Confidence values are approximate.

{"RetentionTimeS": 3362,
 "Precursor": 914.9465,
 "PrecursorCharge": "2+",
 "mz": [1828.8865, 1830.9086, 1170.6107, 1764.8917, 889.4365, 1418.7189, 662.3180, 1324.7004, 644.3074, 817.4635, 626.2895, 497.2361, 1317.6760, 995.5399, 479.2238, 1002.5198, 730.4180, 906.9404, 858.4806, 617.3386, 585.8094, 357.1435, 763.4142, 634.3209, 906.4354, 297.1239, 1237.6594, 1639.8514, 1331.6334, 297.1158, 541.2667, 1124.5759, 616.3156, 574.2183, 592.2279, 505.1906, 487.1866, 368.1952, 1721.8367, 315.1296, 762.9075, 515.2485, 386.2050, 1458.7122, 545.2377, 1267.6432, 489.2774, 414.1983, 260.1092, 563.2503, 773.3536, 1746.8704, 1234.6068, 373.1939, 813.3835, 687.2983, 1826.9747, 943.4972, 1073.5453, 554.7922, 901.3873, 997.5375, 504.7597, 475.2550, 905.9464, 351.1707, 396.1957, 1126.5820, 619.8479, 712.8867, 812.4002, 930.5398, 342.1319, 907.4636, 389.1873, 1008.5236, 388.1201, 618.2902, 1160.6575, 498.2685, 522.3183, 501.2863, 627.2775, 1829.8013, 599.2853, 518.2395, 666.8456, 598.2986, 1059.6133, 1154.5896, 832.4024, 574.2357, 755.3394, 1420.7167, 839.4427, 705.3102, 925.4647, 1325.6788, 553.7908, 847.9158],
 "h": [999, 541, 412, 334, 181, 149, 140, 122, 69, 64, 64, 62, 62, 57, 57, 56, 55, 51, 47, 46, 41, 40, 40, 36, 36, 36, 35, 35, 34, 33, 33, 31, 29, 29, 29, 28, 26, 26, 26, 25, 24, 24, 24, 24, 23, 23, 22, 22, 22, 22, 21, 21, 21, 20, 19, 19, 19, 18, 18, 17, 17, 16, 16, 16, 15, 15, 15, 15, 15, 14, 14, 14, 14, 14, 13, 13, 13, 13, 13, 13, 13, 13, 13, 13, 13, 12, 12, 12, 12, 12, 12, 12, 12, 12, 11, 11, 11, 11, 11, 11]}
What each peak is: y(4)+ (489.2774); y(5)+ (617.3386); y(6)+ (730.4180); y(7)+ (858.4806); y(8)+ (995.5399); y(8)++ (498.2685); y(9)+ (1124.5759); y(10)+ (1237.6594); y(11)+ (1324.7004); y(13)++ (762.9075); y(14)+ (1639.8514); b(4)+ (505.1906); b(5)+ (592.2279); b(6)+ (705.3102); y(9)-H2O++ (553.7908); b(3)-CH4SO+ (342.1319); b(3)-H2O+ (388.1201); b(4)-H2O+ (487.1866); b(5)-H2O+ (574.2183); b(6)-H2O+ (687.2983); b(13)-NH3++ (755.3394); precursor-H2O++ (905.9464); precursor-NH3++ (906.4354); precursor+ (1828.8865); y(13)++ isotope (763.4142); precursor-NH3++ isotope (906.9404)
What it could be:
  (+42.01)-M(+15.99)DTVSLEHQIQSVQR (probable, 90%)
Formula: C75H125N23O28S
Theoretical neutral mass: 1827.8785 Da
Share of listed intensity explained: 35%
Bond coverage: 10 of 14
From protein: Coiled-coil domain-containing 92B (CCDC92B, A0A8I5KY20)
Species: Homo sapiens

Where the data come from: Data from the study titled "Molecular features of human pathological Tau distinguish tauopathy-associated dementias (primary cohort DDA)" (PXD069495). The biological source of the sample is Homo sapiens. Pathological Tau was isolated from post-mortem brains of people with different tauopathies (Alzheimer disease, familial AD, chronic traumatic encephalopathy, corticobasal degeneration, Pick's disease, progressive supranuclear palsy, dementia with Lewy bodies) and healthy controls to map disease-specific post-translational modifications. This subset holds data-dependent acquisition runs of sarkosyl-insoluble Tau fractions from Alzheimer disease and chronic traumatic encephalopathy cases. Sample details: material: cerebral cortex; clinical group: chronic traumatic encephalopathy; extract: sarkosyl-insoluble fraction. Digestion was done with trypsin. Acquired on timsTOF Pro.